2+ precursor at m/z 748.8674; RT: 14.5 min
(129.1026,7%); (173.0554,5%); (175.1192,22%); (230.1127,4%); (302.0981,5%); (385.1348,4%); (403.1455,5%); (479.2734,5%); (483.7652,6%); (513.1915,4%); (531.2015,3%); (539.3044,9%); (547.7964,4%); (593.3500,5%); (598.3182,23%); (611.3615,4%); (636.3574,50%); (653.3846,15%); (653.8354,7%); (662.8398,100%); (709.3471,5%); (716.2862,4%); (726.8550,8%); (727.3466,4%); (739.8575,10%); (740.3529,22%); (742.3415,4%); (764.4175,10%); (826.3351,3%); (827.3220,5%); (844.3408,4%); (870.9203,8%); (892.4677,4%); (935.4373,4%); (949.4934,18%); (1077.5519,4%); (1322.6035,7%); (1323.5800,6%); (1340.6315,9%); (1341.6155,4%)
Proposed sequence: GDETQGQQPPQRR
Match probability: 99%
Calculated monoisotopic mass: 1495.7128 Da
Matched intensity: 85%
Bonds covered: 7 of 12
Organism: Homo sapiens
Precursor neutral mass: 1495.720 Da
Peptide ends: one end was not made by the enzyme
Labelled peaks: y11^2 (662.8398), y5-NH3 (636.3574), y10^2 (598.3182), p-NH3^2 (740.3529), y1 (175.1192), y8-NH3 (949.4934), y5 (653.3846), y6-NH3 (764.4175), p-H2O^2 (739.8575), y4-NH3 (539.3044), b12 (1322.6035), y11-H2O^2 (653.8354), y8^2 (483.7652), b3 (302.0981), b4 (403.1455), b2 (173.0554), int PPQR (479.2734), b8-NH3 (827.3220), b4-H2O (385.1348), b8 (844.3408), b7 (716.2862), int TQ (230.1127), b5-H2O (513.1915), y7-NH3 (892.4677), y9^2 (547.7964), y9-NH3 (1077.5519), b5 (531.2015), b8-H2O (826.3351)

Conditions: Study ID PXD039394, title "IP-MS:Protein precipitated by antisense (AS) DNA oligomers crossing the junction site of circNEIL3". In terms of species, the sample is from Homo sapiens. Streptavidin pull-down with biotin-labelled antisense junction probe; SDS-PAGE, Coomassie staining, ~45 kDa band excised; in-gel DTT reduction, iodoacetamide alkylation, trypsin digestion, C18 ZipTip desalting; LC-MS/MS on Q Exactive. Experimental condition: strain: MDA-MB-231; material: cell lysate; treatment: pull-down with biotin-labelled antisense circNEIL3 junction probe; extract: streptavidin pull-down, gel band ~45 kDa. Proteins were cut into peptides with trypsin. Acquisition details: instrument Q Exactive, fragmentation HCD.